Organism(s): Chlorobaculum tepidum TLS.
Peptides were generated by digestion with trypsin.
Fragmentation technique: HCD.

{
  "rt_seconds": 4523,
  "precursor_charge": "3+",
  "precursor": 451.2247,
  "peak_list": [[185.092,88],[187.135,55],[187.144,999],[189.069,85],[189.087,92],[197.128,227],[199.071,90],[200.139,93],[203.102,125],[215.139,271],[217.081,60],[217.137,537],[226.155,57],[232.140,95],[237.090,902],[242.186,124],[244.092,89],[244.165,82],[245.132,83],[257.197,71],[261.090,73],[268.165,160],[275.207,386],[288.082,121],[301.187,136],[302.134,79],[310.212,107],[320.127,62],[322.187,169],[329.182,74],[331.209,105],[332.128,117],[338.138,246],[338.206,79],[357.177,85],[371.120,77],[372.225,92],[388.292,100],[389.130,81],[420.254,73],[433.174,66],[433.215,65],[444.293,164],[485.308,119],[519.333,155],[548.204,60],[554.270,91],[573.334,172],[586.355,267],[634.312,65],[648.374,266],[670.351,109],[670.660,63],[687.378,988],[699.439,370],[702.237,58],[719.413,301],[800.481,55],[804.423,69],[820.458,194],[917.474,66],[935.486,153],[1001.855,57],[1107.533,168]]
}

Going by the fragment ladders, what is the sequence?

Precursor m/z = 451.2247, charge = 3+, neutral mass = 1350.652 Da.

y-ion ladder, read starting at the C-terminus, from H2O plus a proton (19.018):
y2 275.207: +256.189 = possibly K + K
y3 388.292: +113.085 = L/I
y4 519.333: +131.041 = M
y5 648.374: +129.041 = E
y6 719.413: +71.039 = A
y7 820.458: +101.045 = T
y8 935.486: +115.028 = D
y10 1107.533: +172.047 = perhaps D + G (order unknown)
Intact peptide (MH+) less the final y ion: 244.13 = perhaps F + P, or L/I + M (order unknown)

Together the steps give [gap 244.13][gap 172.047]DTAEML[gap 256.189], with each open stretch written as its mass. L = Leu or Ile.

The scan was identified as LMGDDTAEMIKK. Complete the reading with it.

- LM: calculated 244.125, observed 244.13
- GD: calculated 172.048, observed 172.047
- KK: calculated 256.190, observed 256.189
The peptide's calculated mass is 1350.652 Da.

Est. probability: 99%
Fragment ions: 275.21 -> y2; 388.29 -> y3; 519.33 -> y4; 648.37 -> y5; 719.41 -> y6; 820.46 -> y7; 935.49 -> y8; 1107.53 -> y10; 554.27 -> y10²⁺; 245.13 -> b2; 257.20 -> y2-H2O; 917.47 -> y8-H2O; 217.14 -> a2; 288.08 -> internal GDD; 302.13 -> internal TAE; 332.13 -> internal AEM; 389.13 -> internal GDDT; 433.17 -> internal TAEM
Looks chimeric with: TLNELVGR/2 at m/z 451.26, with 215.14 -> b2; 232.14 -> y2; 329.18 -> b3; 331.21 -> y3; 444.29 -> y4; 573.33 -> y5; 687.38 -> y6